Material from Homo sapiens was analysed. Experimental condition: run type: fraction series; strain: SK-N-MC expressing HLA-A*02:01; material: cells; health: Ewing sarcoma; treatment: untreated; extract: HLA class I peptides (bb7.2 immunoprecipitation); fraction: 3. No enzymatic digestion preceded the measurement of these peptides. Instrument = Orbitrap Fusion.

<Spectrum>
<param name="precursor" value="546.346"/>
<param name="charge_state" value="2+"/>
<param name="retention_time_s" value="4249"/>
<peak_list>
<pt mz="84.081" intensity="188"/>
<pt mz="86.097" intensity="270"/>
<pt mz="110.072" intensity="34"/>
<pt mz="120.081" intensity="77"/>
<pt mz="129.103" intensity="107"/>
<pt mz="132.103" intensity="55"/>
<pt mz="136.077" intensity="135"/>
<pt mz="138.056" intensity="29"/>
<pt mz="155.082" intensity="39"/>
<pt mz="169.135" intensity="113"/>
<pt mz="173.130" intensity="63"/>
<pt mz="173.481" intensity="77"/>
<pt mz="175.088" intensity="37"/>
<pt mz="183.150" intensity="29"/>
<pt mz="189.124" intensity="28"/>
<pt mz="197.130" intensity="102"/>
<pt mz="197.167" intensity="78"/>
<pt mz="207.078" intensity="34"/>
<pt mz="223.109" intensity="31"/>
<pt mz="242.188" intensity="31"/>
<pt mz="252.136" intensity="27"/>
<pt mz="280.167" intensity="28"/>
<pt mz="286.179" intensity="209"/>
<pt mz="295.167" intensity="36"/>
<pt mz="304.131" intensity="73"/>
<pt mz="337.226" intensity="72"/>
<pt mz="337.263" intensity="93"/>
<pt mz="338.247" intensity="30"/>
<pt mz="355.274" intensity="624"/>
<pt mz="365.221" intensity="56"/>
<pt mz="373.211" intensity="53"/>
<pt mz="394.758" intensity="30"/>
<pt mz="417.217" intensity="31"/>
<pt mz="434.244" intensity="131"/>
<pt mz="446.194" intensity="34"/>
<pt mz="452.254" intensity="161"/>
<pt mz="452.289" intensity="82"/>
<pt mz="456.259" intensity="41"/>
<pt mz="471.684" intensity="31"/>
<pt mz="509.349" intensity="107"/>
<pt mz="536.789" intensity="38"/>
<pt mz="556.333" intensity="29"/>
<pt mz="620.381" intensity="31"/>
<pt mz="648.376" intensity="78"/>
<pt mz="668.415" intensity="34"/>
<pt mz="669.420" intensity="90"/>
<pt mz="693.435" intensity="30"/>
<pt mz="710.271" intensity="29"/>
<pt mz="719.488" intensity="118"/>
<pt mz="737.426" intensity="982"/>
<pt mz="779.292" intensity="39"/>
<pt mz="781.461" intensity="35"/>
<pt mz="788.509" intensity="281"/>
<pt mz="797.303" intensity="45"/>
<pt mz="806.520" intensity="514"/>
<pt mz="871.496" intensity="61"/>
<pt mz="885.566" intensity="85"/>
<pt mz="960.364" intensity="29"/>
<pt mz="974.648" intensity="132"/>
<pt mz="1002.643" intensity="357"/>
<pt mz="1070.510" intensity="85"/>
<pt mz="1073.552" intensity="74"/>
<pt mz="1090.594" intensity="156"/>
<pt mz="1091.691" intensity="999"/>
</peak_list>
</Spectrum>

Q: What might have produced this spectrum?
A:
1. KLIPGPLSPVA [firm]

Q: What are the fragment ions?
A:
| m/z | ion |
|---|---|
| 1091.691 | precursor |
| 737.426 | y8 |
| 355.274 | b3 |
| 806.520 | b8 |
| 1002.643 | b10 |
| 788.509 | b8-H2O |
| 86.097 | L/I immonium |
| 286.179 | y3 |
| 84.081 | K-NH3 immonium |
| 452.254 | int PGPLS |
| 974.648 | a10 |
| 719.488 | b7 |
| 169.135 | int PV-CO |
| 509.349 | b5 |
| 197.130 | int PV |
| 337.263 | b3-H2O |
| 885.566 | b9-H2O |
| 452.289 | b9++ |
| 365.221 | int IPGP |
| 373.211 | y4 |
| 155.082 | int PG |
| 242.188 | b2 |
| 394.758 | b8-H2O++ |
| 338.247 | b3-NH3 |
| 189.124 | y2 |
| 252.136 | int PGP |

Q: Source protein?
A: Protein PRRC2A (PRRC2A, P48634), residues 1212 to 1222.

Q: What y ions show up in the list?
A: y2, y3, y4 and y8.